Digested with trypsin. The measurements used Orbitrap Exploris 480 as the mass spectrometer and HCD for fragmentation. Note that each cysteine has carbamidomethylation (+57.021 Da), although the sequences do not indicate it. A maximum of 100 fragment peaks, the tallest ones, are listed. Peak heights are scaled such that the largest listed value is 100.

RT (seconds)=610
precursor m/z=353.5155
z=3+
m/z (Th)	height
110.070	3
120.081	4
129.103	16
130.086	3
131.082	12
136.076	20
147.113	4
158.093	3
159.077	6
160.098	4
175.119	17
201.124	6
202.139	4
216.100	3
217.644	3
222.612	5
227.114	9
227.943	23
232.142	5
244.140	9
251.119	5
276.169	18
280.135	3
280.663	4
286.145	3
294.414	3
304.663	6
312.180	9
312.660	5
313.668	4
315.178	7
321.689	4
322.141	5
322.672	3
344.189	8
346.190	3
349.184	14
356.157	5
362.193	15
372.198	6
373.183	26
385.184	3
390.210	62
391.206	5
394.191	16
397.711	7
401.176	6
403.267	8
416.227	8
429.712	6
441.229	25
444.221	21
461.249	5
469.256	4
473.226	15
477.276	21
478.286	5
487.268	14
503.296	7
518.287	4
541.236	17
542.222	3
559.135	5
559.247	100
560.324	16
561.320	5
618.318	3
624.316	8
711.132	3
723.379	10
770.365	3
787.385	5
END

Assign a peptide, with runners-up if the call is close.
#1 ISAYM[Oxidation]KSSR - 0.99

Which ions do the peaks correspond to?
441.229 -> y8-64^2, 477.276 -> y4, 136.076 -> imm(Y), 175.119 -> y1, 394.191 -> y6^2, 473.226 -> y8^2, 362.193 -> y6-64^2, 349.184 -> y3, 723.379 -> y6-64, 244.140 -> y2-18, 624.316 -> y5, 397.711 -> y7-64^2, 429.712 -> y7^2, 201.124 -> b2, 787.385 -> y6, 312.660 -> y5^2, 322.141 -> int. SAY, 280.663 -> y5-64^2, 158.093 -> y1-17, 385.184 -> y6-18^2

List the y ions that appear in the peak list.
y1, y3, y4, y5, y6, y7 and y8.

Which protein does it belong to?
Glutathione S-transferase Mu 3 (Gstm3, P19639, Mus musculus), residues 194 to 202; the same sequence is also encoded elsewhere (other genes: 5).